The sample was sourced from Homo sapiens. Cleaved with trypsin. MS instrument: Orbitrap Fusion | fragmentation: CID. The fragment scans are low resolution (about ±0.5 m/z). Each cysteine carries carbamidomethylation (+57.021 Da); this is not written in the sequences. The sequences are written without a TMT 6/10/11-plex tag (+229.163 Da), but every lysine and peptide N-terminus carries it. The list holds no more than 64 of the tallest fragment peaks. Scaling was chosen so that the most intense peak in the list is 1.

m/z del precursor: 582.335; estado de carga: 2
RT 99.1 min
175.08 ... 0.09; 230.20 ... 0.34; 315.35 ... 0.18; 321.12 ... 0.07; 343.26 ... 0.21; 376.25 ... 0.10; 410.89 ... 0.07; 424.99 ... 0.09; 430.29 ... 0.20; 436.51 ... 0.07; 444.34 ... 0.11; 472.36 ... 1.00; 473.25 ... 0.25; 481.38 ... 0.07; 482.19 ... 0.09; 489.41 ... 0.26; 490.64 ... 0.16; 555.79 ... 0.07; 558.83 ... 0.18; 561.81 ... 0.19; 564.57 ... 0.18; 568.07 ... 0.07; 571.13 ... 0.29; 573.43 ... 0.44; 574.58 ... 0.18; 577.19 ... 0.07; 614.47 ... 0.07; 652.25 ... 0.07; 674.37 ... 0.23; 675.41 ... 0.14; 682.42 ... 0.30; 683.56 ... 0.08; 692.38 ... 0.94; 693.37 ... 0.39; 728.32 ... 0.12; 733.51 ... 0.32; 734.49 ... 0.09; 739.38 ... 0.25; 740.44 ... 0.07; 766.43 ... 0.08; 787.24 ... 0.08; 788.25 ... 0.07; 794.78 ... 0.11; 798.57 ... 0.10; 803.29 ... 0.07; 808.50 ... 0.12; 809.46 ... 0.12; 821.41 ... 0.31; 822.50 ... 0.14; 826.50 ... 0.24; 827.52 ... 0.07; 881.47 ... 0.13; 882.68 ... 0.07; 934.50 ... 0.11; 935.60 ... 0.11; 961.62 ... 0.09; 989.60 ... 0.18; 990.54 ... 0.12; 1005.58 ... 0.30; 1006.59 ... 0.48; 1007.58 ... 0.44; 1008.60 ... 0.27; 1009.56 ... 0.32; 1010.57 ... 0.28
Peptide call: LEPLGSYR 99%
Mods: only the fixed ones; Explained intensity: 48%; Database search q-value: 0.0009; Protein match: Receptor-type tyrosine-protein phosphatase eta (PTPRJ, Q12913); Location: 922-929; Organism: Homo sapiens; Precursor neutral mass: 1162.655 Da; Order not fixed by the main ion series: P3-L4
Fragment assignments: 175.08 = y(1), 315.35 = a(1), 321.12 = y(2)-NH3, 343.26 = b(1), 444.34 = a(2), 472.36 = b(2), 473.25 = b(2) M+1, 482.19 = y(4), 573.43 = parent-H2O(2+), 577.19 = y(5)-H2O, 674.37 = y(6)-H2O, 682.42 = b(4), 683.56 = b(4) M+1, 692.38 = y(6), 693.37 = y(6) M+1, 739.38 = b(5), 740.44 = b(5) M+1, 803.29 = y(7)-H2O, 808.50 = b(6)-H2O, 821.41 = y(7), 822.50 = y(7) M+1, 826.50 = b(6), 827.52 = b(6) M+1, 989.60 = b(7), 990.54 = b(7) M+1